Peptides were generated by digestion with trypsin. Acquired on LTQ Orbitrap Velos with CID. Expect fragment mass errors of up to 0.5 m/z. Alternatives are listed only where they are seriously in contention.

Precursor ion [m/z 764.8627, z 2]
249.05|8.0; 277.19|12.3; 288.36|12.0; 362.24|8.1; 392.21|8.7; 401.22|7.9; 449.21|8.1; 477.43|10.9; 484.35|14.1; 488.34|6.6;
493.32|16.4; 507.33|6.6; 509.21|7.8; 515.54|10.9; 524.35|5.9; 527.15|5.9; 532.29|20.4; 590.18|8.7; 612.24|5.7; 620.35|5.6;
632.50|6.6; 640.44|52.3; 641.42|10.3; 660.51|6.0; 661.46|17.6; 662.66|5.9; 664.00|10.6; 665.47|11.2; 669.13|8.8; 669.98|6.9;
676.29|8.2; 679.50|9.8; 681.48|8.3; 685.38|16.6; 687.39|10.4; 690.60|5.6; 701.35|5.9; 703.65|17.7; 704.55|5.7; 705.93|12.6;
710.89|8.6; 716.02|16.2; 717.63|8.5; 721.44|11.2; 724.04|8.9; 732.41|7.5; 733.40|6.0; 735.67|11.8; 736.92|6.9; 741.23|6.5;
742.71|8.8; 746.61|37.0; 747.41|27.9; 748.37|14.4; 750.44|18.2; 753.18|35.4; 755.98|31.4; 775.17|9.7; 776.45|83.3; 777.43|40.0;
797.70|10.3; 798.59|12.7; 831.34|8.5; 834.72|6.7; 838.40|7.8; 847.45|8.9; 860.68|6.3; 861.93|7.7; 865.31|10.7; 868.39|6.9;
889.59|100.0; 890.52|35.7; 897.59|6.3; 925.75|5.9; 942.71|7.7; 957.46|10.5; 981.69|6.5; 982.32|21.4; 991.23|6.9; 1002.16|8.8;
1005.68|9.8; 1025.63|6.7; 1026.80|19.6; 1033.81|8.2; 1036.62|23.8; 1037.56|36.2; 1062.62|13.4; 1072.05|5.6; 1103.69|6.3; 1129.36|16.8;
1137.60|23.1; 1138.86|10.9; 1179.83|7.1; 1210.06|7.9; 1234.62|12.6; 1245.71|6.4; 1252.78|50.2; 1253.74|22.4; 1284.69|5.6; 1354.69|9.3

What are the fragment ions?
889.59 = y7; 776.45 = y6; 640.44 = b5; 1252.78 = y10; 777.43 = y6+i; 890.52 = y7+i; 755.98 = p-H2O(2+); 1036.62 = y8; 1137.60 = y9; 1253.74 = y10+i; 532.29 = y4; 661.46 = y5; 493.32 = b4; 1234.62 = y10-H2O; 277.19 = b2; 288.36 = y2; 641.42 = b5+i; 1354.69 = b11; 392.21 = b3; 868.39 = b7

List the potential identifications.
IYDTFIDEDELR (prob. 99%)